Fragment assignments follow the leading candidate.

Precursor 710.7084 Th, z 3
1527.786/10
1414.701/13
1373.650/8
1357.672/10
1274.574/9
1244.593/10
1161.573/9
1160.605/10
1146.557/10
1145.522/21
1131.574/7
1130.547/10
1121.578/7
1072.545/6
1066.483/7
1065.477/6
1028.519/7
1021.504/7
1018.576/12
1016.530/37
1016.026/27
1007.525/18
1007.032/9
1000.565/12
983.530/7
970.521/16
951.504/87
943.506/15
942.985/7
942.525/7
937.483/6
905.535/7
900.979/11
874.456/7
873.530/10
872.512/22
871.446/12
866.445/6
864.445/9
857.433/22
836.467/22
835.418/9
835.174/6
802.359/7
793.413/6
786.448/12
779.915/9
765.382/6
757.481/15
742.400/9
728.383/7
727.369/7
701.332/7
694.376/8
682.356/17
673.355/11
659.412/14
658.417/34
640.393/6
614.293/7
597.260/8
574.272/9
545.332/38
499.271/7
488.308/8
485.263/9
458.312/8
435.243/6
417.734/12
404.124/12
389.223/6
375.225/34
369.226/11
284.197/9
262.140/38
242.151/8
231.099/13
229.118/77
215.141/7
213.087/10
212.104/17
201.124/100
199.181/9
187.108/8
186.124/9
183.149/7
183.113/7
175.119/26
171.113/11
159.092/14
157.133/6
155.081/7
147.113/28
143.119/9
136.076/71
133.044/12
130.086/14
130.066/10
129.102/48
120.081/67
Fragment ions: y1 = 147.113; y2 = 262.140; y3 = 375.225; y4 = 488.308; y10 = 1160.605; y13++ = 779.915; y14++ = 836.467; y15++ = 900.979; y16++ = 951.504; y17++ = 1016.026; b2 = 229.118; b7 = 857.433; b8 = 970.521; y1-H2O = 129.102; y1-NH3 = 130.086; y16-NH3++ = 942.985; a2 = 201.124; a8 = 942.525; y17++ isotope = 1016.530
Suggested sequence: VETELREICQDVLNLLDK
Confidence: very strong
PTMs: none
Molecular formula: C91H156N24O32S
Calculated mass: 2129.1038 Da
Backbone bonds with an ion: 11 of 17
Measured neutral mass: 2129.103 Da

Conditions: The digesting enzyme was trypsin. These spectra were measured on Q Exactive HF.